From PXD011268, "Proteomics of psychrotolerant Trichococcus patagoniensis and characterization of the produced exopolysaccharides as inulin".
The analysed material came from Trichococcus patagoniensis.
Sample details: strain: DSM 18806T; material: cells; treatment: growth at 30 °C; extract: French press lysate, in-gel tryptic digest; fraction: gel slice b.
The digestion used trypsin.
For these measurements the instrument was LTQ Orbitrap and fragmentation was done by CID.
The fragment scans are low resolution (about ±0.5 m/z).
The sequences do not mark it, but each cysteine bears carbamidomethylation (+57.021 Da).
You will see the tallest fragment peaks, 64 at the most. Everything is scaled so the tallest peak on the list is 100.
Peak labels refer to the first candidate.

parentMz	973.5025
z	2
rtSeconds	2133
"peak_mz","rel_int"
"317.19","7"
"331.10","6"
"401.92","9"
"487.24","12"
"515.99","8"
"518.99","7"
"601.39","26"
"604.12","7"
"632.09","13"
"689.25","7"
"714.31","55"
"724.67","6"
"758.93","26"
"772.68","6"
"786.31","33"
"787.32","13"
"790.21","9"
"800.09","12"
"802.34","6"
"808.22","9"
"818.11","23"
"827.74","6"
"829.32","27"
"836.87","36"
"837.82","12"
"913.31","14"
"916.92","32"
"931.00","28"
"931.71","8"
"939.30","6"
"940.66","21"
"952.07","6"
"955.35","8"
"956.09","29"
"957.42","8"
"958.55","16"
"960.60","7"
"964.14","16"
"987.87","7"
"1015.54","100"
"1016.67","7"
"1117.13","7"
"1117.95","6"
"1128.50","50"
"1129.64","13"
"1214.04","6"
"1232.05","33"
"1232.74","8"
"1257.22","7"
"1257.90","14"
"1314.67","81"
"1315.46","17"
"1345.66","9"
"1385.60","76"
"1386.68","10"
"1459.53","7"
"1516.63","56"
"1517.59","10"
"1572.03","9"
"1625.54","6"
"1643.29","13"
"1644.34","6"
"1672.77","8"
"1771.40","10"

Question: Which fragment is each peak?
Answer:
y4: 487.24
y5 +N: 601.39
y6 +I: 714.31
y7 +D: 829.32
y8 +E: 958.55
y9 +G: 1015.54
y10 +L: 1128.50
y12 +GE: 1314.67
y13 +A: 1385.60
y14 +M: 1516.63
y14^2: 758.93
y15^2 +V: 808.22
y16 +G: 1672.77
y16^2: 836.87
y17^2 +C: 916.92
b3 +LCG: 331.10
b6 +VMA: 632.09
b7 +G: 689.25
b8 +E: 818.11
b11 +LGE: 1117.13
b13 +DI: 1345.66
b14 +N: 1459.53
b8-H2O: 800.09
b9-H2O: 913.31
b16-H2O: 1625.54
a4: 401.92
a6: 604.12
a8: 790.21
p-H2O^2: 964.14
y9 13C: 1016.67
b11 13C: 1117.95
y10 13C: 1129.64
y13 13C: 1386.68
y14 13C: 1517.59

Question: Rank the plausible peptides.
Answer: LCGVMAGELGEDINLAKR
Match confidence: confident, 99%

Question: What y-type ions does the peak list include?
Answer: y4, y5, y6, y7, y8, y9, y10, y12, y13, y14, y15, y16 and y17.

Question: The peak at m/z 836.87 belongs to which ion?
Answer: The m/z 836.87 peak is y16^2, meaning the last 16 residues (GVMAGELGEDINLAKR), charge 2+.

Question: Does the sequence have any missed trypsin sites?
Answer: 1, namely after K17.

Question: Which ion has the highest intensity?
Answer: The signal at m/z 1015.54 is annotated y9: the last 9 residues (GEDINLAKR), charge 1+.